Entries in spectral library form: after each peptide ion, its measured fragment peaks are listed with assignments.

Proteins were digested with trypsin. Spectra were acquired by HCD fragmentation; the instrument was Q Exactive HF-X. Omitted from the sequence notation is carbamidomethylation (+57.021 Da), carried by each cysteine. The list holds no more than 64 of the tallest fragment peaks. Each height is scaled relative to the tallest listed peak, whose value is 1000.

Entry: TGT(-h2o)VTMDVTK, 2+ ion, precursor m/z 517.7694
- MZ=129.068, i=49
- MZ=129.104, i=589, ion=y1-18
- MZ=130.088, i=207, ion=y1-17
- MZ=147.115, i=356, ion=y1
- MZ=155.120, i=317, ion=internal-T(-h2o)V-28
- MZ=159.078, i=62, ion=b2
- MZ=173.131, i=42, ion=internal-VT-28
- MZ=175.122, i=44
- MZ=181.063, i=46
- MZ=183.115, i=234, ion=internal-T(-h2o)V
- MZ=187.147, i=103
- MZ=198.090, i=54
- MZ=200.142, i=90
- MZ=201.126, i=59, ion=internal-VT
- MZ=212.142, i=180
- MZ=214.089, i=76
- MZ=215.142, i=67
- MZ=216.101, i=195
- MZ=230.153, i=79, ion=y2-18
- MZ=240.138, i=91, ion=internal-GT(-h2o)V
- MZ=242.116, i=65, ion=b3
- MZ=248.164, i=345, ion=y2
- MZ=252.138, i=128
- MZ=253.133, i=64
- MZ=269.165, i=81
- MZ=270.148, i=69
- MZ=284.165, i=43, ion=internal-T(-h2o)VT
- MZ=313.191, i=510, ion=a4
- MZ=341.187, i=134, ion=b4
- MZ=347.234, i=243, ion=y3
- MZ=348.127, i=124, ion=internal-TMD
- MZ=388.209, i=63, ion=y7-18^2+
- MZ=408.208, i=44
- MZ=410.224, i=60
- MZ=417.213, i=423
- MZ=429.729, i=41, ion=y8-18^2+
- MZ=438.734, i=663, ion=y8^2+
- MZ=447.197, i=66, ion=internal-VTMD
- MZ=458.240, i=68, ion=y9-18^2+
- MZ=462.262, i=163, ion=y4
- MZ=467.246, i=488, ion=y9^2+
- MZ=487.256, i=85
- MZ=508.762, i=77, ion=parent-18^2+
- MZ=511.256, i=44
- MZ=524.252, i=41
- MZ=530.237, i=86
- MZ=587.253, i=45
- MZ=593.304, i=223, ion=y5
- MZ=604.344, i=73
- MZ=626.302, i=61
- MZ=661.815, i=60
- MZ=676.341, i=58, ion=y6-18
- MZ=686.328, i=41
- MZ=688.302, i=91, ion=b7
- MZ=694.354, i=1000, ion=y6
- MZ=705.385, i=126
- MZ=706.407, i=65
- MZ=722.393, i=111
- MZ=787.376, i=54, ion=b8
- MZ=793.422, i=150, ion=y7
- MZ=818.472, i=80
- MZ=819.385, i=60
- MZ=833.421, i=80
- MZ=933.484, i=78, ion=y9
How sure: 85%